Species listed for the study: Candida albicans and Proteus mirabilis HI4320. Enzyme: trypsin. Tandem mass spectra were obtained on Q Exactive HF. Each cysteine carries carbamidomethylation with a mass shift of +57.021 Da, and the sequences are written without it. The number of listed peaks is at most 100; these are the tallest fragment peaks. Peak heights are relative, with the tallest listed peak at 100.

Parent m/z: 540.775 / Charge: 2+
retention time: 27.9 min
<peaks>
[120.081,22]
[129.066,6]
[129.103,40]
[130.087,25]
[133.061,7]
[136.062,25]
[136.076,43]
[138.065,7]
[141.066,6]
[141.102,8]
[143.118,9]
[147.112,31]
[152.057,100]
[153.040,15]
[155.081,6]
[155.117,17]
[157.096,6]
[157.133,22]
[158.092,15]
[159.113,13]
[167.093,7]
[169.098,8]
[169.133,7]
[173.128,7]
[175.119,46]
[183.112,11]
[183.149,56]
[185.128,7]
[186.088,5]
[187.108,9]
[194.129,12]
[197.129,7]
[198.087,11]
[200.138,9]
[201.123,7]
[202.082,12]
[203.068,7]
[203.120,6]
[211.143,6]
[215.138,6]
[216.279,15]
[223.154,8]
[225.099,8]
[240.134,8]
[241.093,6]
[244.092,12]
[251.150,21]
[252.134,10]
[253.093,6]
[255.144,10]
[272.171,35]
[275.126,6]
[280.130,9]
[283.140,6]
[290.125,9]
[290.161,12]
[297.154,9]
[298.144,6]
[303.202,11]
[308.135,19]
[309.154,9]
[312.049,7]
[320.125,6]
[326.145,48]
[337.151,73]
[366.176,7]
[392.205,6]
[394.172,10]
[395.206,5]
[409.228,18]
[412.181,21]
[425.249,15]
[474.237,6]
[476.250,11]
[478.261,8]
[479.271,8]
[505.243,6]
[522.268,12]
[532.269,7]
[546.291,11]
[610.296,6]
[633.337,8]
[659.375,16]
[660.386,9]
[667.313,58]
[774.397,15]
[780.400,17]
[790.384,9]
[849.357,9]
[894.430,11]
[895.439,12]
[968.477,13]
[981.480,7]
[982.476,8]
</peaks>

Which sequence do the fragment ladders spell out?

From precursor m/z 540.775 and charge 2+, the neutral mass comes to 1079.535 Da.

In the y series, reading runs from the C-terminus and begins at water plus a proton (19.018):
y1 175.119: +156.101 = R
y 610.296: +435.177 = an open gap
y 667.313: +57.017 = G
y 780.400: +113.087 = L/I
y 894.430: +114.030 = N
y 981.480: +87.050 = S
Delta (MH+ - last y): 99.06 = V

Combined: VSNLG[435.177 Da]R. These steps give only the mass of each gap. L = Leu or Ile.

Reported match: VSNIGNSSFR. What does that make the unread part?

435.177 Da is NSSF, whose residues add up to 435.175.
Its calculated mass is 1079.536 Da, and the precursor gives 1079.535.

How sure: almost certain, 99%
Peaks accounted for: y1 (175.119), y5 (610.296), y6 (667.313), y7 (780.400), y8 (894.430), y9 (981.480), b2 (187.108), y1-NH3 (158.092), b2-H2O (169.098), b3-H2O (283.140), a2 (159.113), p-NH3^2 (532.269), imm F (120.081), y8 isotope (895.439)